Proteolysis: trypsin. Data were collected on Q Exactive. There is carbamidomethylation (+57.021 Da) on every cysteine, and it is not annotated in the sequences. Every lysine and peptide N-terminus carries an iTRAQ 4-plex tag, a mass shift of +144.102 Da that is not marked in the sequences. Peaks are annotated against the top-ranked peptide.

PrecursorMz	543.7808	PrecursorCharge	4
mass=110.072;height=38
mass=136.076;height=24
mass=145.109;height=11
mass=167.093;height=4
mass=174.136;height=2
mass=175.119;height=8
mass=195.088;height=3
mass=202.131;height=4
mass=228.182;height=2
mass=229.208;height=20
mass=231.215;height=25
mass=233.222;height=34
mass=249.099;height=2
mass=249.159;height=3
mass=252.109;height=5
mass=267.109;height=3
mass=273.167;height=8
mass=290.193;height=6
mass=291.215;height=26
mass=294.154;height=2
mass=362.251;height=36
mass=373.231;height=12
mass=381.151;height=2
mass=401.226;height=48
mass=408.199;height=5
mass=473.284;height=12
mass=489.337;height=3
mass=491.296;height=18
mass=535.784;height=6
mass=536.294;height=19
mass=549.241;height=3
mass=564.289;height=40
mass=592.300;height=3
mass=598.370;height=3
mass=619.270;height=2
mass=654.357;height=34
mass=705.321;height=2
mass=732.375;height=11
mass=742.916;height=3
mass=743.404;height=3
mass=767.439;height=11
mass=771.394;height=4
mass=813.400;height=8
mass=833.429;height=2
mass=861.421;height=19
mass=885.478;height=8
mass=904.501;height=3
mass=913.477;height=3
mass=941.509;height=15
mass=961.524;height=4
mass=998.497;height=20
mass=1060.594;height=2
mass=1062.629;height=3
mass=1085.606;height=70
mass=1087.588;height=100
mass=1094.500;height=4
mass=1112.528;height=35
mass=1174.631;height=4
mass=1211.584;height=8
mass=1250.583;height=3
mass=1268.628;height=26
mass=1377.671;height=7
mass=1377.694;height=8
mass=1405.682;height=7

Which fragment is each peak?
{"291.215": "y(1)+ +K", "362.251": "y(2)+ +A", "491.296": "y(3)+ +E", "654.357": "y(4)+ +Y", "767.439": "y(5)+ +L", "904.501": "y(6)+ +H", "961.524": "y(7)+ +G", "1060.594": "y(8)+ +V", "1174.631": "y(9)+ +N", "202.131": "b(1)+ +G", "273.167": "b(2)+ +A", "401.226": "b(3)+ +Q", "564.289": "b(4)+ +Y", "732.375": "b(6)+ +PA", "861.421": "b(7)+ +E", "1112.528": "b(9)+ +HN", "1211.584": "b(10)+ +V", "1268.628": "b(11)+ +G", "1405.682": "b(12)+ +H", "473.284": "y(3)-H2O+", "1094.500": "b(9)-H2O+", "1250.583": "b(11)-H2O+", "174.136": "a(1)+", "373.231": "a(3)+", "536.294": "a(4)+", "833.429": "a(7)+", "1377.671": "a(12)+", "167.093": "int GH-CO", "195.088": "int GH", "249.099": "int EH-H2O", "252.109": "int HN", "267.109": "int EH", "294.154": "int VGH", "381.151": "int EHN", "408.199": "int HNVG", "549.241": "int PAEHN", "110.072": "imm(H)", "136.076": "imm(Y)", "145.109": "intact tag"}

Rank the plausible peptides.
GAQYPAEHNVGHLYEAK
Probability correct: 99%
Lower-ranked matches: none